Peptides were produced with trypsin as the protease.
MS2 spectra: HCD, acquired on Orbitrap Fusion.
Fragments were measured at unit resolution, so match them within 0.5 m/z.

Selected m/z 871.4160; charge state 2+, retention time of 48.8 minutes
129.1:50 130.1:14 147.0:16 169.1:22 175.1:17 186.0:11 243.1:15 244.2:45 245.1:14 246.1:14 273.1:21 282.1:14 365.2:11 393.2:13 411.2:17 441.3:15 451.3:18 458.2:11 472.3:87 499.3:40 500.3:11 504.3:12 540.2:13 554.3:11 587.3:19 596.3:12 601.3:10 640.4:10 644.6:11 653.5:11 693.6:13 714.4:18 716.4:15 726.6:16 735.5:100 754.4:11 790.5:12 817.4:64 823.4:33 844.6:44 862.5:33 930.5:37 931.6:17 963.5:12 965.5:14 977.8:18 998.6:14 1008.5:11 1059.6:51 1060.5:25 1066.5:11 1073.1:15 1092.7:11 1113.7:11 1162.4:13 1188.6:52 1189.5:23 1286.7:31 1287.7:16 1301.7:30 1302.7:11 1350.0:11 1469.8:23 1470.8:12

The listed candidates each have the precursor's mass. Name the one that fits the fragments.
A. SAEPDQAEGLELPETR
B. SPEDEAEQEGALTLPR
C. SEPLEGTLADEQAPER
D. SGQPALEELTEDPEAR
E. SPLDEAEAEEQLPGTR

SGQPALEELTEDPEAR, listed as D.

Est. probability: 99%
Ions assigned:
175.1 → y1
246.1 → y2
273.1 → b3
441.3 → b5
472.3 → y4
554.3 → b6
587.3 → y5
716.4 → y6
726.6 → y13-H2O 2+
735.5 → y13 2+
817.4 → y7
862.5 → parent-H2O 2+
930.5 → y8
931.6 → y8 M+1
1008.5 → b10-H2O
1059.6 → y9
1060.5 → y9 M+1
1188.6 → y10
1189.5 → y10 M+1
1301.7 → y11
1302.7 → y11 M+1
1469.8 → y13
1470.8 → y13 M+1